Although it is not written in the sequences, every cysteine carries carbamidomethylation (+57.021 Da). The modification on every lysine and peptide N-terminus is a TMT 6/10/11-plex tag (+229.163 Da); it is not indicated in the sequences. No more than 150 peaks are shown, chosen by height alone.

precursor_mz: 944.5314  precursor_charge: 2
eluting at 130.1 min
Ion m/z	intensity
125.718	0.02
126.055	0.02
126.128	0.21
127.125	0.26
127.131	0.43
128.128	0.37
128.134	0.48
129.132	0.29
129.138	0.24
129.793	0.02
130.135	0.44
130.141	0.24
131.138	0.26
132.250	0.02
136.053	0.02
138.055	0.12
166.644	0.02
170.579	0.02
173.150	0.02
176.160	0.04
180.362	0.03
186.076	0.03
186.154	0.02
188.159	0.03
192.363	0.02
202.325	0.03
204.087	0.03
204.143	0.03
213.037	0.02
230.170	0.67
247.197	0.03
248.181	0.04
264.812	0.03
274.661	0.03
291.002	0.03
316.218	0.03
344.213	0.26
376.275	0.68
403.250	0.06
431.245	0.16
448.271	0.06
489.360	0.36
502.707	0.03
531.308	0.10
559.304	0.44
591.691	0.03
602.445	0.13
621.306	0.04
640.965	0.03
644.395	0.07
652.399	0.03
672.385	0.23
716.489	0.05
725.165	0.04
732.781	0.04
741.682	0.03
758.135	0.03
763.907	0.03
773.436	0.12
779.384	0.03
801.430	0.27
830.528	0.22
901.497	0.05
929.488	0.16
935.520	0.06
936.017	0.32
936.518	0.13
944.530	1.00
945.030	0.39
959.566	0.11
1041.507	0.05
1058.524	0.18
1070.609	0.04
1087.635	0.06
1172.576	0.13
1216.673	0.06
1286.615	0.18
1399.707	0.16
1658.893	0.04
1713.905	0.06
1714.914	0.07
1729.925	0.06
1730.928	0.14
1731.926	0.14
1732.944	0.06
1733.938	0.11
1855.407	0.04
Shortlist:
#1 NSQLEQENNLLK 0.99
Mods: only the fixed ones
Chemical formula: C75[13C]8H140N20[15N]2O27
Cleavages seen: 11 of 11
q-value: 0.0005
Protein: TSC22 domain family protein 1 (TSC22D1, Q15714)
Taxon: Homo sapiens
Observed mass: 1887.048 Da
Order not fixed by the main ion series: none
Assigned peaks:
- 944.530: precursor++
- 376.275: y1
- 230.170: intact tag
- 128.134: reporter
- 559.304: b3
- 130.135: reporter
- 127.131: reporter
- 945.030: precursor++ isotope
- 128.128: reporter
- 489.360: y2
- 936.017: precursor-NH3++
- 129.132: reporter
- 801.430: b5
- 344.213: b1
- 131.138: reporter
- 127.125: reporter
- 129.138: reporter
- 130.141: reporter
- 672.385: b4
- 830.528: y5
- 126.128: reporter
- 1058.524: b7
- 1286.615: b9
- 929.488: b6
- 431.245: b2
- 1399.707: b10
- 936.518: precursor-NH3++ isotope
- 602.445: y3
- 1172.576: b8
- 773.436: a5
- 959.566: y6
- 531.308: a3
- 644.395: a4
- 1087.635: y7
- 1216.673: y8
- 935.520: precursor-H2O++
- 403.250: a2
- 716.489: y4
- 1041.507: b7-NH3
- 901.497: a6
- 1070.609: y7-NH3
- 316.218: a1

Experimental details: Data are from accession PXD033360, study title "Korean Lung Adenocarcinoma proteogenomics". Source organism: Homo sapiens. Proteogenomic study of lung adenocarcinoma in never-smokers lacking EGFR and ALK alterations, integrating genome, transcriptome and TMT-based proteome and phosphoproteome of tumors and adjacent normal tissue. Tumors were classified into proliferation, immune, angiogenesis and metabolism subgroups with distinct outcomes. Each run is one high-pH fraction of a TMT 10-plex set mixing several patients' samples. Digestion protease: trypsin. For these measurements the instrument was Q Exactive and fragmentation was done by HCD.